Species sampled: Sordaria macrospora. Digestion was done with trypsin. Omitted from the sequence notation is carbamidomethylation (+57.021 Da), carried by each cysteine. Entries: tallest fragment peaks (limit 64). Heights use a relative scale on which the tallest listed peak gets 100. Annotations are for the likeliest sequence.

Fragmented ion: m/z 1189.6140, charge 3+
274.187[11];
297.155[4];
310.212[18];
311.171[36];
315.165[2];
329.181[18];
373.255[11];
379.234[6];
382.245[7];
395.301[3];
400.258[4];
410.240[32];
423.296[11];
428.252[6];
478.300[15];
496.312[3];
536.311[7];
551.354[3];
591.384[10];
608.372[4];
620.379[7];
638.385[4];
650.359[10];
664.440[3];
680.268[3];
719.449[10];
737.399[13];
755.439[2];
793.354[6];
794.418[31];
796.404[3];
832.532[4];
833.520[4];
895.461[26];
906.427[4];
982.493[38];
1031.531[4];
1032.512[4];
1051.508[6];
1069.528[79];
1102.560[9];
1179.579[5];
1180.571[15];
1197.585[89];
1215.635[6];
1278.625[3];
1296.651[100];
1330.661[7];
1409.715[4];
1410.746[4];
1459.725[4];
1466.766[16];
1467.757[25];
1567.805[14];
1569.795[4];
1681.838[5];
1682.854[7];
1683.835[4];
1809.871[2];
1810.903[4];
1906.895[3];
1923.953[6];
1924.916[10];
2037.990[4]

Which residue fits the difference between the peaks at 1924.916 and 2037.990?
The difference is 113.074, which corresponds to leucine or isoleucine (L/I), residue mass 113.084.

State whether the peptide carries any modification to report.
Yes, it is modified: oxidation on M12.

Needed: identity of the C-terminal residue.
Arginine, i.e. R.

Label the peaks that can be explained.
  274.187 y2
  297.155 int(QSV-18)
  310.212 int(VPL)
  311.171 b3-18
  315.165 int(QSV)
  329.181 b3
  373.255 y3
  400.258 a4
  410.240 b4-18
  423.296 int(PLVI)
  428.252 b4
  536.311 y4
  608.372 int(PLVIGQ)
  620.379 b6-18
  638.385 b6
  650.359 y5
  719.449 b7-18
  737.399 y6
  794.418 y7
  832.532 b8-18
  833.520 b8-17
  895.461 y8
  982.493 y9
  1051.508 y10-18
  1069.528 y10
  1179.579 y11-18
  1180.571 y11-17
  1197.585 y11
  1278.625 y12-18
  1296.651 y12
  1409.715 y13
  1466.766 y14
  1467.757 y14 13C
  1567.805 y15
  1681.838 y16
  1682.854 y16 13C
  1906.895 y18-18
  1924.916 y18
  2037.990 y19

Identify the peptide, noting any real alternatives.
IQSVPLVIGQFM(ox)EAIDQNTGIVQSSTGSNYVVR
Estimated confidence: 99%